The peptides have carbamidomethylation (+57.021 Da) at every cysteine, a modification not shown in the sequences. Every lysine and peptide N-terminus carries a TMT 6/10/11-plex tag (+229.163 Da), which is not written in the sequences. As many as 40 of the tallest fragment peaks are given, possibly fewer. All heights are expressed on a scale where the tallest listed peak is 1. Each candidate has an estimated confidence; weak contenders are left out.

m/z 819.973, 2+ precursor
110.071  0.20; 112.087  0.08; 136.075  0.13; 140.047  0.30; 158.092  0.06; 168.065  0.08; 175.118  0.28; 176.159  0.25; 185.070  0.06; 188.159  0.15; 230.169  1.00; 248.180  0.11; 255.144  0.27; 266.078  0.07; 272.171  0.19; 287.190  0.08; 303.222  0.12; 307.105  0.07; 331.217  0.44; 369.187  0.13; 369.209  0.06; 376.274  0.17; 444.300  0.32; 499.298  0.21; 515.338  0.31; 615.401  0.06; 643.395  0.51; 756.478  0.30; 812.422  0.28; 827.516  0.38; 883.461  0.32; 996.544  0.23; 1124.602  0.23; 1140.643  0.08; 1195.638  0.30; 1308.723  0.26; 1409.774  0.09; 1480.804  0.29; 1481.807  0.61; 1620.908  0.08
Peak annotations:
175.118 y1
272.171 y2
499.298 y4
812.422 y7
883.461 y8
996.544 y9
1124.602 y10
1195.638 y11
1308.723 y12
331.217 b1
444.300 b2
515.338 b3
643.395 b4
756.478 b5
827.516 b6
1140.643 b9
158.092 y1-NH3
255.144 y2-NH3
369.187 y3-NH3
303.222 a1
615.401 a4
112.087 immonium R-NH3
230.169 tag ion
Possible peptides:
* TLAQIAPSEINPR | very strong
Modified residues: only the fixed ones | Elemental formula: C69[13C]4H124N19[15N]O22 | Calculated mass: 1637.9304 Da | Intensity explained: 69% | Bonds covered: 9 of 12 | Protein match: Ion transport domain-containing protein (NEMVEDRAFT_v1g93026, A7RTZ8) | Neutral mass: 1637.931 Da | Order not shown by the fragments: P7-E9, I10-N11

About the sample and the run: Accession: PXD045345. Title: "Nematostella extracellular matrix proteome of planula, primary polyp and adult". Species: Nematostella vectensis. The sample: material: decellularized mesoglea (extracellular matrix). Proteins were digested with trypsin. Note that the instrument was Q Exactive.